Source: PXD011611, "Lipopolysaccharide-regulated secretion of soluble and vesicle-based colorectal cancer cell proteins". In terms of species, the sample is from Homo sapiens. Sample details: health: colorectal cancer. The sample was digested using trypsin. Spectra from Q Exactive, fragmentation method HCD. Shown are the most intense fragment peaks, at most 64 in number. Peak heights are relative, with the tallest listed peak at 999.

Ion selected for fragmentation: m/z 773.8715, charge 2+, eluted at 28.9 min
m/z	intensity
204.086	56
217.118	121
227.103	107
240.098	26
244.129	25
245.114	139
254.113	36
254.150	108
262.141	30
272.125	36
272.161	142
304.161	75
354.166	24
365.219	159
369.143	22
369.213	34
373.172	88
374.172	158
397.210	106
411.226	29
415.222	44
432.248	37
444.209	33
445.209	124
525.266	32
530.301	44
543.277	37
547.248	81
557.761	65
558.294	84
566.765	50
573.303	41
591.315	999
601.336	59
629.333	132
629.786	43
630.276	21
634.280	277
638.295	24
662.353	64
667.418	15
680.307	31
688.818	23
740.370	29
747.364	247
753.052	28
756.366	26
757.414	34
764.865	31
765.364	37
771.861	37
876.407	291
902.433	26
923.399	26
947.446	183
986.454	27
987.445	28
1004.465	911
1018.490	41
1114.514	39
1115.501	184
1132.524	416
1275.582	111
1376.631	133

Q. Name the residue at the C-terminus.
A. Arginine, i.e. R.

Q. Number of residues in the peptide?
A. Length: 14 residues.

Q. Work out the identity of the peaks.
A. y2 +ER (304.16); y4 +NE (547.25); y5 +S (634.28); y6 +L (747.36); y7 +E (876.41); y8 +A (947.45); y9 +G (1004.47); y10 +Q (1132.52); y10++ (566.77); y11 +E[+14.0157] (1275.58); y11++ (638.30); y12 +T (1376.63); y12++ (688.82); b3 +AVT (272.16); b4 +E[+14.0157] (415.22); b5 +Q (543.28); y9-H2O (986.45); y9-NH3 (987.45); y10-H2O (1114.51); y10-NH3 (1115.50); y10-H2O++ (557.76); y11-NH3++ (629.79); y12-NH3++ (680.31); b3-H2O (254.15); b4-H2O (397.21); b5-H2O (525.27); p-H2O++ (764.87); p-NH3++ (765.36); int(TE[+14.0157]-CO) (217.12); int(TE[+14.0157]-H2O) (227.10); int(E[+14.0157]Q-CO) (244.13); int(TE[+14.0157]) (245.11); int(E[+14.0157]Q-H2O) (254.11); int(E[+14.0157]Q) (272.13); int(TE[+14.0157]Q) (373.17); int(ELSN) (444.21)

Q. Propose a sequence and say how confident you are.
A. AVTE[+14.0157]QGAELSNEER
Confidence: fairly confident